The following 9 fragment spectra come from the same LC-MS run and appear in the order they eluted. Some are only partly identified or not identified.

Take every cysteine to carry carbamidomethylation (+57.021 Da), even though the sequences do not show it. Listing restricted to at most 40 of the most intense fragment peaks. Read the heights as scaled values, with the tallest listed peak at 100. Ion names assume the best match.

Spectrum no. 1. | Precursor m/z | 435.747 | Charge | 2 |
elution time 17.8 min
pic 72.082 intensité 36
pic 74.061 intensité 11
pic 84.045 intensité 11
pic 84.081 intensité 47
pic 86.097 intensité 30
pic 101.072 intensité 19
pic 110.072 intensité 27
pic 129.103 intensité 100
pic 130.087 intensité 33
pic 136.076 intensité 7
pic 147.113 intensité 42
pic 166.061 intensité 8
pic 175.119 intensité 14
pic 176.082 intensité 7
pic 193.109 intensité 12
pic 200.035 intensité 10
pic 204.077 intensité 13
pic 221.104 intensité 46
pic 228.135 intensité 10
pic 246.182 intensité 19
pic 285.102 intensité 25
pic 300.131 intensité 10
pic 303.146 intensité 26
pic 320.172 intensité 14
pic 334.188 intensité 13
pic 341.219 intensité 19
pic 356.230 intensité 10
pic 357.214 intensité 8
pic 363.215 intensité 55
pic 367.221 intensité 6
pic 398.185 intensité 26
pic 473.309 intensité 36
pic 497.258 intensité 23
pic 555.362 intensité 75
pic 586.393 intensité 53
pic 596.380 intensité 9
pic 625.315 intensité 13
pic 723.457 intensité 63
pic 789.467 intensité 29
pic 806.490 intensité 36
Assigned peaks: y1 +K at 147.113, y2 +V at 246.182, y4 +VQ at 473.309, y5 +I at 586.393, y6 +H at 723.457, b2 +M[Oxidation]H at 285.102, b3 +I at 398.185, b4 +V at 497.258, b5 +Q at 625.315, y1-H2O at 129.103, y1-NH3 at 130.087, y3-H2O at 356.230, y3-NH3 at 357.214, b2-CH4SO at 221.104, b3-CH4SO at 334.188, internal-VQ at 228.135, internal-IVQ at 341.219, V immonium at 72.082, Q-NH3 immonium at 84.045, K-NH3 immonium at 84.081, L/I immonium at 86.097, Q immonium at 101.072, H immonium at 110.072
Suggested sequence: M[Oxidation]HIVQVK (confidence 99%)
Calculated mass: 869.4793 Da | Explained intensity: 67% | Protein: ABC transporter, ATP-binding protein (TPHV1_170024, A0A0B7GS59)

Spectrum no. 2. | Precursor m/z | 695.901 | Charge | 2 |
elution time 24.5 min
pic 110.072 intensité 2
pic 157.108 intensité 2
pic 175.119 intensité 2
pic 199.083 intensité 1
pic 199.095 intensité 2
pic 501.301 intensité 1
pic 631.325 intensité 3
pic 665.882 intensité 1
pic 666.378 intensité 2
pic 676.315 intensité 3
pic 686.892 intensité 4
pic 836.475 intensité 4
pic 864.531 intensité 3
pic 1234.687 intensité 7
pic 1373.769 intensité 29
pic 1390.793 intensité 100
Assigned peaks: y1 +R at 175.119, y7 at 836.475, y11 at 1234.687, b8 at 864.531, b9++ +H at 501.301, y1-H2O at 157.108, precursor-H2O++ at 686.892, precursor at 1390.793, H immonium at 110.072
Suggested sequence: RPSTIPLVHQSR (confidence 90%)
Calculated mass: 1389.7841 Da | Explained intensity: 75%

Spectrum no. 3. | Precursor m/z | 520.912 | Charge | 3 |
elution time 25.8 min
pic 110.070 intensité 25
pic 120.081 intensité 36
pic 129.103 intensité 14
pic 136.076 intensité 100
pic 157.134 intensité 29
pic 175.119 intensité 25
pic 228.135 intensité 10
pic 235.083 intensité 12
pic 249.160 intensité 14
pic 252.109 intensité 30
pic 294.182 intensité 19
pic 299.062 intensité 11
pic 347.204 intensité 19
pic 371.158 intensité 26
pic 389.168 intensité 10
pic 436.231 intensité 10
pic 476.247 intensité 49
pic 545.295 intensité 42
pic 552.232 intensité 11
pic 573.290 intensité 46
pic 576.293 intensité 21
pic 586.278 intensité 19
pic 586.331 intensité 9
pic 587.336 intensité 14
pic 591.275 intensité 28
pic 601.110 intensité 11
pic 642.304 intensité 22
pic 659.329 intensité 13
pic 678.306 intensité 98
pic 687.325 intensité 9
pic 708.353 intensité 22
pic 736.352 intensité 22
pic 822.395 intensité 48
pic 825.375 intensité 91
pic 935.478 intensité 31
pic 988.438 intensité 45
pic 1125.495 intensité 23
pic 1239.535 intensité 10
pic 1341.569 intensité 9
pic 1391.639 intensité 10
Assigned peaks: y1 +R at 175.119, y3 +TA at 347.204, y4 +E at 476.247, y5 +D at 591.275, y6 +S at 678.306, y7 +F at 825.375, y8 +Y at 988.438, y9 +H at 1125.495, y10 +N at 1239.535, b4 at 436.231, b5 +H at 573.290, b6 +Y at 736.352, a2 at 157.134, a5 at 545.295, internal-HN at 252.109, internal-HNH at 389.168, internal-HNHY at 552.232, H immonium at 110.070, F immonium at 120.081, Y immonium at 136.076
Suggested sequence: ALHNHYFSDETAR (confidence 99%)
Calculated mass: 1559.7117 Da | Explained intensity: 68%

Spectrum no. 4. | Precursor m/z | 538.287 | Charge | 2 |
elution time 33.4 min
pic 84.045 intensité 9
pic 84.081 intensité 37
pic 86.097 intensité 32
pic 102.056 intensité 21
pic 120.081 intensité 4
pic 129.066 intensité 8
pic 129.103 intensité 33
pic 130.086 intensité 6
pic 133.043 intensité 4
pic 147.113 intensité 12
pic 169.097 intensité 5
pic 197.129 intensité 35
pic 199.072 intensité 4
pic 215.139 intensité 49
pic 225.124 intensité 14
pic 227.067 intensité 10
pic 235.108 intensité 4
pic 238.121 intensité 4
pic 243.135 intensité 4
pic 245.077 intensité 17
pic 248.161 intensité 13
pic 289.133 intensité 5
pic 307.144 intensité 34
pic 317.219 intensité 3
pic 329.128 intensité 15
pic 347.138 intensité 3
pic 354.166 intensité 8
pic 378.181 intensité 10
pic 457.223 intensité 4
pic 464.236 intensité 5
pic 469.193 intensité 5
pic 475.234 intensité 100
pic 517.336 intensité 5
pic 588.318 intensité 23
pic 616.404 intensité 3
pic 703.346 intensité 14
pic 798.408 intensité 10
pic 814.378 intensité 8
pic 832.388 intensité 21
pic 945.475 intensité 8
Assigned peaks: y1 +K at 147.113, y3 +AV at 317.219, y5 +SI at 517.336, y6 +V at 616.404, b2 +ED at 245.077, y1-H2O at 129.103, y1-NH3 at 130.086, b2-H2O at 227.067, a1 at 102.056, E-H2O immonium at 84.045, K-NH3 immonium at 84.081, L/I immonium at 86.097
Suggested sequence: EDNTVSIAVK (confidence 99%)
Calculated mass: 1074.5557 Da | Explained intensity: 31% | Protein: UPF0597 protein FUT82_11560 (FUT82_11560, A0A0B7GYP6)
Probably mixed in: EIEDLPACK (2+, m/z 537.76): b2 at 243.135, y2 at 307.144, y3 at 378.181, y4 at 475.234, y5 at 588.318, y6 at 703.346, y7 at 832.388, y8 at 945.475

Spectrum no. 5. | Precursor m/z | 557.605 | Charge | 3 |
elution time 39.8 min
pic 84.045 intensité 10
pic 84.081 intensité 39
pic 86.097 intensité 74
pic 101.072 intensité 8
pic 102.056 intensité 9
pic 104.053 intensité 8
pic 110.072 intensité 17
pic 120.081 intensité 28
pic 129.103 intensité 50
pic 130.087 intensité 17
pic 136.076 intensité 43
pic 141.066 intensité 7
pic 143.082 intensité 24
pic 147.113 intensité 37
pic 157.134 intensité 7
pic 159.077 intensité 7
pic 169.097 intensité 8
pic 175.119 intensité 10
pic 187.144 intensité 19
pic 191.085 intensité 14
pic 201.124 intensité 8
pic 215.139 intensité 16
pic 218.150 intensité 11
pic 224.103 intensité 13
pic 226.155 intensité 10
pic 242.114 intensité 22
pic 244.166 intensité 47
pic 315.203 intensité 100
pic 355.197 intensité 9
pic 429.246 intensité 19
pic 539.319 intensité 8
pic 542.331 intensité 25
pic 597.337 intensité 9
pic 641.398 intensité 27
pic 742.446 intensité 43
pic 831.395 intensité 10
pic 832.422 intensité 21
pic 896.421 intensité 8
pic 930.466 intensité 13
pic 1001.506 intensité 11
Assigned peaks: y1 +K at 147.113, y1-H2O at 129.103, y1-NH3 at 130.087, E-H2O immonium at 84.045, K-NH3 immonium at 84.081, L/I immonium at 86.097, E immonium at 102.056, Y immonium at 136.076
Suggested sequence: IKADSDYCDTLLEK (confidence 60%)

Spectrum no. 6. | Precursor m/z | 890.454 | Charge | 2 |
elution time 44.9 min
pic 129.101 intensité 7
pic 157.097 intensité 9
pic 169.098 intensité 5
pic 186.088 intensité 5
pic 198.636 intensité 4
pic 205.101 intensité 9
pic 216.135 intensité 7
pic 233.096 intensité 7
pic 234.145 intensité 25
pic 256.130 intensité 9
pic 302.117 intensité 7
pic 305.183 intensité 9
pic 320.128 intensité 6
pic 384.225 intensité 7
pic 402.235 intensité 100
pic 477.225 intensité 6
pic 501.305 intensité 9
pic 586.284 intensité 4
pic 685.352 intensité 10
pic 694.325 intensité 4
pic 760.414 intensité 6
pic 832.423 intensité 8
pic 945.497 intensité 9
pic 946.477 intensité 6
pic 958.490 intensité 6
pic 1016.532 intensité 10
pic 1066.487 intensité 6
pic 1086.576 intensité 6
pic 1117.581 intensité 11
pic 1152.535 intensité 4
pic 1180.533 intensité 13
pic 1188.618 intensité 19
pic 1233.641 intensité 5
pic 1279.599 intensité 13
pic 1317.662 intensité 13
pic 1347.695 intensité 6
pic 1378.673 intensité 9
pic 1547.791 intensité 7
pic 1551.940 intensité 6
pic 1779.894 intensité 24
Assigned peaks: y2 +SK at 234.145, y3 +A at 305.183, y4 +P at 402.235, y5 +V at 501.305, y9 at 958.490, y10 +K at 1086.576, y11 +F at 1233.641, y12 +N at 1347.695, b2 +TM at 233.096, b3 +S at 320.128, b6 +LNF at 694.325, b9 +KDE at 1066.487, b10 +N at 1180.533, b11 +V at 1279.599, b12 +V at 1378.673, y1-H2O at 129.101, y2-H2O at 216.135, y4-H2O at 384.225, b3-H2O at 302.117, a2 at 205.101, a10 at 1152.535, precursor at 1779.894, internal-PA at 169.098, internal-PAS at 256.130
Suggested sequence: TMSLNFKDENVVPASK (confidence 99%)
Calculated mass: 1778.8873 Da | Explained intensity: 70% | Protein: FMN-binding protein (FUT82_10680, A0A0B7GSV5)
Probably mixed in: NANYEATANAGLIAACR (2+, m/z 890.43): b2 at 186.088, y4 at 477.225, y7 at 760.414, y9 at 945.497, y10 at 1016.532, y11 at 1117.581, y12 at 1188.618, y13 at 1317.662

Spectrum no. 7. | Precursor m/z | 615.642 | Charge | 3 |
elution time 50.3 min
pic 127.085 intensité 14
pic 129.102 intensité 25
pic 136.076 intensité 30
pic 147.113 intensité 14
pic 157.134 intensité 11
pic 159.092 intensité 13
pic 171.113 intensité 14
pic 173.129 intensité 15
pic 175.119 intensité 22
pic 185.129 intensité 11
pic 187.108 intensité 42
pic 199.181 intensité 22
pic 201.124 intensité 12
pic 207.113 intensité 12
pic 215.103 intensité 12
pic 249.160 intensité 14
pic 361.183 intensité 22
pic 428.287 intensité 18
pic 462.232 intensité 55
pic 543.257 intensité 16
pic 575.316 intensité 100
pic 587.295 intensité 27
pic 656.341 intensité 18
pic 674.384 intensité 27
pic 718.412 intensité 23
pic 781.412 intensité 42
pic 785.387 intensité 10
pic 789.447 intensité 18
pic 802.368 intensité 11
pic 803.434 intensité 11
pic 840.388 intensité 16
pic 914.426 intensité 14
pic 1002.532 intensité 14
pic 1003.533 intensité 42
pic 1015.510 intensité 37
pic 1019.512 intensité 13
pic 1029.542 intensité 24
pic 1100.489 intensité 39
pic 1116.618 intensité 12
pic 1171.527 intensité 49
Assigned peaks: y1 +R at 175.119, y3 +GE at 361.183, y4 +T at 462.232, y5 +L at 575.316, y6 +V at 674.384, b4 at 543.257, b5 +I at 656.341, b6 +E at 785.387, b7 +E at 914.426, b9 +AD at 1100.489, b10 +A at 1171.527, a2 at 249.160, internal-AV at 171.113, Y immonium at 136.076
Suggested sequence: LYEHIEEADAVLTGER (confidence 99%)
Calculated mass: 1843.8952 Da | Explained intensity: 46% | Protein: DNA repair protein RecN (recN, A0A0B7GVC1)

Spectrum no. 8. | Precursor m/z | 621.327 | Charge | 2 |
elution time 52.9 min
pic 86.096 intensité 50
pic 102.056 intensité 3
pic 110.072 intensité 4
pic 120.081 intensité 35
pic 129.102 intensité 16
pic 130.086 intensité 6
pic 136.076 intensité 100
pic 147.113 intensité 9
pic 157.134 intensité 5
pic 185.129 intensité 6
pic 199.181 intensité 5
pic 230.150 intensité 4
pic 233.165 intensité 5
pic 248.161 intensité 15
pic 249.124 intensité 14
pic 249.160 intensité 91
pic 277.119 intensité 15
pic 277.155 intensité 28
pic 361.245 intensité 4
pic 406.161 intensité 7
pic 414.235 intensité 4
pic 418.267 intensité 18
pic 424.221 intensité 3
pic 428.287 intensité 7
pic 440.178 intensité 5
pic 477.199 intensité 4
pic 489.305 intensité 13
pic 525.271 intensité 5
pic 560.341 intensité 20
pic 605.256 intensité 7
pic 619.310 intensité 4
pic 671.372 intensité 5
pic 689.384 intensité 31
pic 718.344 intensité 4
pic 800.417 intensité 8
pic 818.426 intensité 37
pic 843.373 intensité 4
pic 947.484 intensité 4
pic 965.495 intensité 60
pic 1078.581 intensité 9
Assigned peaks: y1 +K at 147.113, y2 +T at 248.161, y3 +I at 361.245, y4 +G at 418.267, y5 +A at 489.305, y6 +A at 560.341, y7 +E at 689.384, y8 +E at 818.426, y9 +F at 965.495, y10 +L at 1078.581, b2 +YL at 277.155, b3 +F at 424.221, y1-H2O at 129.102, y1-NH3 at 130.086, y2-H2O at 230.150, y7-H2O at 671.372, y8-H2O at 800.417, y9-H2O at 947.484, a2 at 249.160, internal-FE-CO at 249.124, internal-FE at 277.119, internal-FEE at 406.161, internal-FEEA at 477.199, L/I immonium at 86.096, E immonium at 102.056, F immonium at 120.081, Y immonium at 136.076
Suggested sequence: YLFEEAAGITK (confidence 99%)
Calculated mass: 1240.6340 Da | Explained intensity: 90%

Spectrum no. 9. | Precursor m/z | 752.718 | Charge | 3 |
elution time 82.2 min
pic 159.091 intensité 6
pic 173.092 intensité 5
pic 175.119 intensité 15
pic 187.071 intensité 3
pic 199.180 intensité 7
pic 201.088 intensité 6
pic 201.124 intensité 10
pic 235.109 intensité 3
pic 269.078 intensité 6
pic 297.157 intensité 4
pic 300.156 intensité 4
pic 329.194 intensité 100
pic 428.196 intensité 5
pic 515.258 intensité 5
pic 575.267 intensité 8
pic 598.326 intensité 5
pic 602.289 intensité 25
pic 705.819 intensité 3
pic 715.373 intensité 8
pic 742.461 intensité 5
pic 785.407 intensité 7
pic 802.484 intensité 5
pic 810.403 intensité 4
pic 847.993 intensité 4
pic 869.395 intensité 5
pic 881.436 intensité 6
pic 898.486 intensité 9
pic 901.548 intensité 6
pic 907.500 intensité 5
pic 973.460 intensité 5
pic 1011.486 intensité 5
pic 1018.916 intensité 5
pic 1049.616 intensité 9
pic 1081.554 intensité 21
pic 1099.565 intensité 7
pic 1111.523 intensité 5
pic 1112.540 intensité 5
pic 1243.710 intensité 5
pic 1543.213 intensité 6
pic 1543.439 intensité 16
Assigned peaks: y1 +R at 175.119, y3 +PG at 329.194, y5 +AD at 515.258, y6 +S at 602.289, y7 +I at 715.373, y9 +EE at 973.460, b5 at 575.267, b7 +PI at 785.407, b8 +L at 898.486, b10 +NS at 1099.565, b10-H2O at 1081.554, internal-AE-CO at 173.092, internal-AD at 187.071, internal-AE at 201.088, internal-SL at 201.124, internal-PAMQ at 428.196
Suggested sequence: FPAMQPILNSLAEEISADPGR (confidence 99%)
Calculated mass: 2255.1256 Da | Explained intensity: 64% | Protein: DUF3160 domain-containing protein (TPHV1_20010, A0A0B7GSM1)

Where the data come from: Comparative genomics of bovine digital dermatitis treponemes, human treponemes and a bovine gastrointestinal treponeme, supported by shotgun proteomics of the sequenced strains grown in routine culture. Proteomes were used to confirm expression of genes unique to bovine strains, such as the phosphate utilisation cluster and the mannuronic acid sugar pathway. Conditions of this sample: organism: Treponema phagedenis; material: cell pellet. Protease used: trypsin. The peptides were measured on Q Exactive.